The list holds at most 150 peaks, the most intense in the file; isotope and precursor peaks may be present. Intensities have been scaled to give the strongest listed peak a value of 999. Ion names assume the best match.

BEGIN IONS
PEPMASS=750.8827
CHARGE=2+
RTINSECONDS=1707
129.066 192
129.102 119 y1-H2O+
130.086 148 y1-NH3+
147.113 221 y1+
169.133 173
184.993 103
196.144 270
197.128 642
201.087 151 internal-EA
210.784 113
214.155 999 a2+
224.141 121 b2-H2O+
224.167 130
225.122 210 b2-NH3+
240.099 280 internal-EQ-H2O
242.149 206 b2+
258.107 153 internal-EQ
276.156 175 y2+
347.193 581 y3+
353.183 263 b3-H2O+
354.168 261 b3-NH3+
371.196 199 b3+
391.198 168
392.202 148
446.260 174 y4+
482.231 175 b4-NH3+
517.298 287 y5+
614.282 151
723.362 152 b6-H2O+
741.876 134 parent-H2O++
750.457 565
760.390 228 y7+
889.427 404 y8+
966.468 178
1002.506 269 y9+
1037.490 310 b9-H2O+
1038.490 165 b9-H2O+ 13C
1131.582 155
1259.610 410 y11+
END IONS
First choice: QIEQLENEAVAEK
Confidence: almost certain, 99%
Alternatives: none
Mods: none
Precursor error: +2.7 ppm
Share of listed intensity explained: 69%
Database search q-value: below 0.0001
From protein: U3 small nucleolar RNA-associated protein MPP10 (MPP10, P47083)
Measured neutral mass: 1499.751 Da
Residues whose order the peaks leave open: Q1-I2, N7-E8

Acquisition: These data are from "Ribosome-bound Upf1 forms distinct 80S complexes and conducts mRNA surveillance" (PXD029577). Material from Saccharomyces cerevisiae was analysed. Experimental condition: method: Orbitrap Fusion Lumos, C-terminal FLAG tag dataset. The protease here was trypsin.